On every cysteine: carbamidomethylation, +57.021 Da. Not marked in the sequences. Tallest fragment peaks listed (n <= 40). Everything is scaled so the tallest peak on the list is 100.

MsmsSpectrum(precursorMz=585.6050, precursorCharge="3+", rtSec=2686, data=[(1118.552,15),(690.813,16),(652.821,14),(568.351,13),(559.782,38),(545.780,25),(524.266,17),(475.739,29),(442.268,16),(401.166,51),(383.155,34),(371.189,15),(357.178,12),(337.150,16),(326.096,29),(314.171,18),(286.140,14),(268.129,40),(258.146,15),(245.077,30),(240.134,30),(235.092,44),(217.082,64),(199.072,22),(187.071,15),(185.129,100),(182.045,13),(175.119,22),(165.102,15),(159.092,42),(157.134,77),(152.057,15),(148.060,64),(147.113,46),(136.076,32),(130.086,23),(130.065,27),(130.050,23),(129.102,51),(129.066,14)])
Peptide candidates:
1. KIEAQHENPAWESSE: near certain
Chemical formula: C75H111N21O28
Cleavages seen: 7 of 14
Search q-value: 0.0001
Protein match: TetraSPanin family (tsp-2, Q95QY8)
Protein's organism: Caenorhabditis elegans
Neutral mass: 1753.793 Da
Fragment assignments: {"y1": 148.060, "y2": 235.092, "b4": 442.268, "b8²⁺": 475.739, "b9²⁺": 524.266, "b10": 1118.552, "b10²⁺": 559.782, "b11²⁺": 652.821, "y1-H2O": 130.050, "y2-H2O": 217.082, "internal IEA": 314.171, "imm. W": 159.092}

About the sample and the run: Species listed for the study: Caenorhabditis elegans and Homo sapiens. Protease: trypsin. Instrument: Q Exactive HF (fragmentation by HCD).